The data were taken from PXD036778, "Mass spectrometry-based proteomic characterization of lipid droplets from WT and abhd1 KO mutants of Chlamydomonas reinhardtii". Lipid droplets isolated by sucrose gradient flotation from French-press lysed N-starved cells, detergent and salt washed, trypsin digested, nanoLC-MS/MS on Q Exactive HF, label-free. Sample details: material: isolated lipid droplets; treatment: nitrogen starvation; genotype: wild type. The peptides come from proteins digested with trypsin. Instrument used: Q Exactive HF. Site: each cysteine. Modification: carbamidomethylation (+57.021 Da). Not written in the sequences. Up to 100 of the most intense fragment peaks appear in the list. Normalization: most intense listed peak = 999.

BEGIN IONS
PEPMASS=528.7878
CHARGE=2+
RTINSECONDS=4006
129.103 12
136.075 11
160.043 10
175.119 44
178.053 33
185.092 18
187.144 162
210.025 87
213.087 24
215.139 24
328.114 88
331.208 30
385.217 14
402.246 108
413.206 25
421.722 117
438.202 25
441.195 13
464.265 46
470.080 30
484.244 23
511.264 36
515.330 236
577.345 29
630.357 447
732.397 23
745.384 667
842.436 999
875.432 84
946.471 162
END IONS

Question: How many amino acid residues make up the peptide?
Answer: Number of residues: 10.

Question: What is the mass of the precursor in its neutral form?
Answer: From (m/z − 1.00728) × 2 we get 1055.561 Da.

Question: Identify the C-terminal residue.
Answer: R (arginine).

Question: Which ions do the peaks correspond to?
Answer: 175.12 is y(1); 185.09 is int(PD-CO); 187.14 is a(2); 213.09 is int(PD); 215.14 is b(2); 328.11 is int(PDD); 331.21 is y(3); 385.22 is y(4)-NH3; 402.25 is y(4); 413.21 is y(8)-NH3(2+); 421.72 is y(8)(2+); 441.20 is int(LPDD); 515.33 is y(5); 630.36 is y(6); 745.38 is y(7); 842.44 is y(8)

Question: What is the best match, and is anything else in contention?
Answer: TLPDDLAGVR
Confidence in the match: secure
Other possibilities: none

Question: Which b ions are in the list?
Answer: b2.

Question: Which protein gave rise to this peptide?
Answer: Glycoside hydrolase (CHLRE_03g171050v5, A0A2K3DX29), residues 441 to 450.

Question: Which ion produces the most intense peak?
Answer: At m/z 842.436 the ion is y(8), which denotes the last 8 residues (PDDLAGVR), charge 1+.